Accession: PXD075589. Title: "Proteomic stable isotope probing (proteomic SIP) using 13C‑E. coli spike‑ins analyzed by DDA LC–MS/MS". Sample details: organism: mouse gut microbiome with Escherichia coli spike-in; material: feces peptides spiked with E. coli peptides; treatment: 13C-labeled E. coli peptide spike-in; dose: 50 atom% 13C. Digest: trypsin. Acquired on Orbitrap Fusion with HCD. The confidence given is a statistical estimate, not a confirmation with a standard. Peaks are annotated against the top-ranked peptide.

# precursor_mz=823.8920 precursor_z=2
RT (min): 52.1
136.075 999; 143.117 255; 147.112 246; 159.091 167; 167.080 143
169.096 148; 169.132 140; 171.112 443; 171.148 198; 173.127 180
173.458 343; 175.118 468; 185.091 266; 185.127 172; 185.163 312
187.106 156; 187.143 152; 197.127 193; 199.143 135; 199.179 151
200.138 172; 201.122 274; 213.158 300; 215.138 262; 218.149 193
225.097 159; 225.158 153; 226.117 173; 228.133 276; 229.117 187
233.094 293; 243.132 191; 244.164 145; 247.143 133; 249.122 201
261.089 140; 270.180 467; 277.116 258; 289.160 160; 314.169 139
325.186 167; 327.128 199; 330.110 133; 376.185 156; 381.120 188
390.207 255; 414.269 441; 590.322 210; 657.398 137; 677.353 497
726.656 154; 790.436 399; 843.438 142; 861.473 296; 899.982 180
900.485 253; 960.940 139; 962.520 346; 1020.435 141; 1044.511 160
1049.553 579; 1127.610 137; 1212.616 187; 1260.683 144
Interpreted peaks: y1+ 175.118; y3+ 289.160; y4+ 390.207; y6+ 590.322; y7+ 677.353; y8+ 790.436; y9+ 861.473; y10+ 962.520; y11+ 1049.553; y12+ 1212.616; b2+ 261.089; b3-H2O+ 330.110; a2+ 233.094; imm. Y 136.075
Rank 1: EMSSYSTALSSITGGR
Reliability: highly likely, 85%
Alternative assignments: EMSSYSTALSSLTGGR (less likely, 15%)
The sequence fits with Ile and with Leu.
Formula: C67H111N19O27S; Theoretical neutral mass: 1645.7618 Da; Precursor error: +4.7 ppm; Explained intensity: 33%; Measured neutral mass: 1645.769 Da; Order taken from the database: E1-M2, S11-I12